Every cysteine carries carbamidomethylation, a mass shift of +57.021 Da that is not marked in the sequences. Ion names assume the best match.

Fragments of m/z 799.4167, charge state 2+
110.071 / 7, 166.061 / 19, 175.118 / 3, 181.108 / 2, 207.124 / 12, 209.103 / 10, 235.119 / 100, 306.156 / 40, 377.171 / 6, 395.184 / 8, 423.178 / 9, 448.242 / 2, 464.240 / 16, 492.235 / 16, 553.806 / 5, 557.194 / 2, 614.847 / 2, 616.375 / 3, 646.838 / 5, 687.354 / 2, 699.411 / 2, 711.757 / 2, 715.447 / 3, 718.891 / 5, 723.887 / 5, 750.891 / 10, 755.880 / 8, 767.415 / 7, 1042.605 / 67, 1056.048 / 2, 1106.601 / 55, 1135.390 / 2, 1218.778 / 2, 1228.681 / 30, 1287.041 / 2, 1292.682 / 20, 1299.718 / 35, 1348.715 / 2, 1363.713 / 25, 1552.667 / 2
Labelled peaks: 175.12 (y1 +R); 616.38 (y5); 715.45 (y6 +V); 1106.60 (y9 +PFM(ox)); 553.81 (y9^2+); 1292.68 (y10 +W); 646.84 (y10^2+); 1363.71 (y11 +A); 750.89 (y12^2+ +H); 235.12 (b2 +PH); 306.16 (b3 +A); 492.24 (b4 +W); 1042.61 (y9-CH4SO); 1228.68 (y10-CH4SO); 614.85 (y10-CH4SO^2+); 1299.72 (y11-CH4SO); 718.89 (y12-CH4SO^2+); 207.12 (a2); 464.24 (a4); 767.42 (prec-CH4SO^2+); 181.11 (internal HA-CO); 209.10 (internal HA); 395.18 (internal HAW); 110.07 (imm(H))
Match: PHAWPFM(ox)VSLQLR, 99%
Molecular formula: C75H112N20O17S | Calculated mass: 1596.8235 Da | Error: -2.9 ppm | Intensity explained: 88% | Protein's organism: Homo sapiens | Precursor neutral mass: 1596.819 Da

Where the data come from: Sampled organism(s): Homo sapiens. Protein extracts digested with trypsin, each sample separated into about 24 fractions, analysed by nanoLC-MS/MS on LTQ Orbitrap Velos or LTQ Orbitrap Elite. Protein digestion was performed with trypsin. Method used for fragmentation: HCD.